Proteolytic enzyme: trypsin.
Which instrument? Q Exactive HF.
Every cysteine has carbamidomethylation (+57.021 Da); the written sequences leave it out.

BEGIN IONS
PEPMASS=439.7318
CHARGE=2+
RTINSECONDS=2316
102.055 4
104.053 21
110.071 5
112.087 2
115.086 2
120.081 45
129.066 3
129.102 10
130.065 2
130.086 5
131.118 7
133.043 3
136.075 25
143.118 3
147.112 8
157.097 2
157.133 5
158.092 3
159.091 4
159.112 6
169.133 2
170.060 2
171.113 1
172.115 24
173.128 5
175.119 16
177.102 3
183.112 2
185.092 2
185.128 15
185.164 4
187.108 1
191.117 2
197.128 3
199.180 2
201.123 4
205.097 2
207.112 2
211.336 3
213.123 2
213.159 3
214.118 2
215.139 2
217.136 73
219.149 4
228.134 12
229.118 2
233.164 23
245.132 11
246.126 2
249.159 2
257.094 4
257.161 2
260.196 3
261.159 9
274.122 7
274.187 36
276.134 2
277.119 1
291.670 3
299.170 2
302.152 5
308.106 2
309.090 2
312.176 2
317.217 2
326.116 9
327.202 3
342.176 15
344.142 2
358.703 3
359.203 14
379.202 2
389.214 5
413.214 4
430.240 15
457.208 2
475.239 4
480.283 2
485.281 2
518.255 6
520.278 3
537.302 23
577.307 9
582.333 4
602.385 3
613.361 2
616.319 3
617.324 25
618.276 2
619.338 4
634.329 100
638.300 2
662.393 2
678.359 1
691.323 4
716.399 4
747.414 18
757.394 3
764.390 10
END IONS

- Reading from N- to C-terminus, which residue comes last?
  Arginine, R.

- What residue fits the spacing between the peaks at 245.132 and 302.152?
  Observed difference: 57.020. Matching residue: glycine (G). Residue mass: 57.021.

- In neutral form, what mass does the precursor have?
  It is 877.449 Da, since (m/z − 1.00728) × 2 gives that value.

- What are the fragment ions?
  y6 634.33
a2 217.14
imm F 120.08
imm M 104.05
y7 747.41
y1 175.12
y4 430.24
y3-NH3 342.18
y3 359.20
b2 245.13
y5 577.31
b3 302.15
y4-NH3 413.21
y1-NH3 158.09
int LG-CO 143.12
int GF-CO 177.10
y6-H2O 616.32
int PS 185.09
int GF 205.10
y4-NH3++ 207.11
int PS-CO 157.10
int GFA 276.13
imm R-NH3 112.09
int LG 171.11

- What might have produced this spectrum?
  MLGFAPSR 99%

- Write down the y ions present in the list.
  y1, y3, y4, y5, y6 and y7.

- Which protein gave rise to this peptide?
  Calcium load-activated calcium channel (LOC116297710, A0A6P8HZQ8, Actinia tenebrosa), residues 159 to 166.

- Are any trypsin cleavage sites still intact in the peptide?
  Zero.

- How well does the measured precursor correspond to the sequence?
  Theory gives m/z 439.7313; the error is then +1.2 ppm.